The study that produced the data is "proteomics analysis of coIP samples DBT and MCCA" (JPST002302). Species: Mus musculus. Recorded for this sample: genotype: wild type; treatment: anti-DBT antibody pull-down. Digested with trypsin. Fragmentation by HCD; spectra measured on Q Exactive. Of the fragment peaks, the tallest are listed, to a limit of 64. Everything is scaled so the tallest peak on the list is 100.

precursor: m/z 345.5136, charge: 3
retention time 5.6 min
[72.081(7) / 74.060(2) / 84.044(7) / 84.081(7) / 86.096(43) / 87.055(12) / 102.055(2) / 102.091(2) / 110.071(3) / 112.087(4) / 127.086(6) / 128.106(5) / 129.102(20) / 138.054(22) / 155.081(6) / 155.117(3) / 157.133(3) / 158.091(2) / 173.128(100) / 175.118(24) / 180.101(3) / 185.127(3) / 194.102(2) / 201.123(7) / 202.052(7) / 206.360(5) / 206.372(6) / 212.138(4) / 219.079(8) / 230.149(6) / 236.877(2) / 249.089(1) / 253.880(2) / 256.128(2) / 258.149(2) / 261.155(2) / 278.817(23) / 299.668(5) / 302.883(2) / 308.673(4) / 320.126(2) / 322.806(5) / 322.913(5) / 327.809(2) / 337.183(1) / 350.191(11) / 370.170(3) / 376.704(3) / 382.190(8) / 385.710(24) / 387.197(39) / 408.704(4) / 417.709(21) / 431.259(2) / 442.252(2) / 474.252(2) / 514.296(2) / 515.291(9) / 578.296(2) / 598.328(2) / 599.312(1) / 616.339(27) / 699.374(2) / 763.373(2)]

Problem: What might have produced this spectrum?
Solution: {"SLAM[Oxidation]TKPDR": "99%"}

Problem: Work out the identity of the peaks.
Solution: a2 at 173.128 | immonium L/I at 86.096 | y3 at 387.197 | y5 at 616.339 | y7-CH4SO^2 at 385.710 | y1 at 175.118 | y7^2 at 417.709 | y6-CH4SO^2 at 350.191 | y4 at 515.291 | internal AM[Oxidation] at 219.079 | y6^2 at 382.190 | immonium K-NH3 at 84.081 | b2 at 201.123 | internal TK at 230.149 | y5-H2O^2 at 299.668 | y5^2 at 308.673 | internal TK-H2O at 212.138 | y7-H2O^2 at 408.704 | immonium R-NH3 at 112.087 | internal LA at 185.127 | y3-NH3 at 370.170 | internal LA-CO at 157.133 | y5-H2O at 598.328 | y4^2 at 258.149 | internal AM[Oxidation]T at 320.126 | y8^2 at 474.252 | y8-CH4SO^2 at 442.252 | y3^2 at 194.102 | y6-CH4SO at 699.374 | y1-NH3 at 158.091 | y6 at 763.373 | immonium T at 74.060 | internal M[Oxidation]T at 249.089 | y5-NH3 at 599.312

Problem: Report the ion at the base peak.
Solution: For m/z 173.128, the assignment is a2: the first 2 residues (SL), charge 1+, minus CO.

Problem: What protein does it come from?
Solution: Cytoplasmic dynein 1 heavy chain 1 (Dync1h1, Q9JHU4), residues 2036 to 2044.